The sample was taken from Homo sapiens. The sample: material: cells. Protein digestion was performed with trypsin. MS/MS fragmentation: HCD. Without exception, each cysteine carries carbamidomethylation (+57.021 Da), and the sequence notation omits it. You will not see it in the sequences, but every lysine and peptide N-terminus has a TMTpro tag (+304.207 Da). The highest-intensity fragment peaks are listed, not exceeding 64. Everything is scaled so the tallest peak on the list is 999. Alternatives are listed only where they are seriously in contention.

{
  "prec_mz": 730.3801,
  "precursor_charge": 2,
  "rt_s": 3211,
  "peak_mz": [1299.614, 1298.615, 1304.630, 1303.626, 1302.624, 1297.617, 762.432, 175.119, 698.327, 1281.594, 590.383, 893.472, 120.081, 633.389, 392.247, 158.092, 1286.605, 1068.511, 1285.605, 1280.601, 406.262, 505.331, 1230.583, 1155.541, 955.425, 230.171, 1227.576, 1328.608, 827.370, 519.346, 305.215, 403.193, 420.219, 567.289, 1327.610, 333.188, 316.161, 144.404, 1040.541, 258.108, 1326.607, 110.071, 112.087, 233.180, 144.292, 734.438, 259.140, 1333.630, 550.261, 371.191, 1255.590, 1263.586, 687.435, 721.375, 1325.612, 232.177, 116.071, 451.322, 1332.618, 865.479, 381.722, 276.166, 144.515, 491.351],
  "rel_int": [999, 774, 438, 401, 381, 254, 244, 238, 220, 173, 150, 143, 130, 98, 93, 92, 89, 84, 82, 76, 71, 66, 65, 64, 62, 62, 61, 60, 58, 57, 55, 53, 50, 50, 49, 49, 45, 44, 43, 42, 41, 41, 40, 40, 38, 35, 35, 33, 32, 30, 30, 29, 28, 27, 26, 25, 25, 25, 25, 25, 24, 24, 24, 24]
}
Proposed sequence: SLQEMFSGTR (secure, 99%)
Mods: only the fixed ones
Monoisotopic mass: 1458.7462 Da
Error: -0.3 ppm
Intensity explained: 30%
Organism: Homo sapiens
Residues the ladder does not order: none
Marked peaks:
112.087	imm. R-NH3
120.081	imm. F
158.092	y1-NH3+
175.119	y1+
259.140	y2-NH3+
276.166	y2+
305.215	tag ion
316.161	y3-NH3+
333.188	y3+
371.191	int. LQE
392.247	b1+
403.193	y4-NH3+
420.219	y4+
505.331	b2+
550.261	y5-NH3+
567.289	y5+
633.389	b3+
698.327	y6+
721.375	p-H2O++
734.438	a4+
762.432	b4+
827.370	y7+
865.479	a5+
893.472	b5+
955.425	y8+
1040.541	b6+
1068.511	y9+